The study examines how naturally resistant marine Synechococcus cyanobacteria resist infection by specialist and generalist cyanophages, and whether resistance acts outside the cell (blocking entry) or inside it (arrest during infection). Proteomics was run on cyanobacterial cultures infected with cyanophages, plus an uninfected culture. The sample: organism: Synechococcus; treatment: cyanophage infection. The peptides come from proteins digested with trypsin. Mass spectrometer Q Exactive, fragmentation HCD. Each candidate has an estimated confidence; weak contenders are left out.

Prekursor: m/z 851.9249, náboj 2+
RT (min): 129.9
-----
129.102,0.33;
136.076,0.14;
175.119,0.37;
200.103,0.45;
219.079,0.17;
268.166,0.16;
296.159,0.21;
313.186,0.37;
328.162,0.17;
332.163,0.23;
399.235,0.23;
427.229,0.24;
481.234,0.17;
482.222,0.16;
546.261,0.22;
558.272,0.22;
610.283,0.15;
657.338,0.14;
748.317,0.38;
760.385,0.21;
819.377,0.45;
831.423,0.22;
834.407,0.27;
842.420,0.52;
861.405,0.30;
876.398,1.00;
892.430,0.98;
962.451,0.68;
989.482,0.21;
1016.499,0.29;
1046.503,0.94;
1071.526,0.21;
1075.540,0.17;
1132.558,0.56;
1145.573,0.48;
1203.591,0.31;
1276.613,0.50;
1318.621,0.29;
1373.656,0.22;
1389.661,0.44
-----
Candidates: {"AGAAGVMVGIGPGAAC[Carbamidomethyl]TSR": "99%"}
PTMs: carbamidomethylation on C16
Bond coverage: 9 of 18
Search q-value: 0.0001
Observed mass: 1701.835 Da
Residues the ladder does not order: A1-A3, A4-G5, P12-S18
Interpreted peaks:
y1	175.12
b3	200.10
int(IGP)	268.17
b5	328.16
a6	399.24
b6	427.23
b7	558.27
b8	657.34
y8	819.38
y9	876.40
y10	989.48
y11	1046.50
y12	1145.57
y13	1276.61
Apparently also in the isolation window: QAIADAGLTISDANADR (2+), giving b3 313.19, y5 546.26, y7 748.32, y8 861.41, y9 962.45, y10 1075.54, y11 1132.56, y12 1203.59, y13 1318.62, y14 1389.66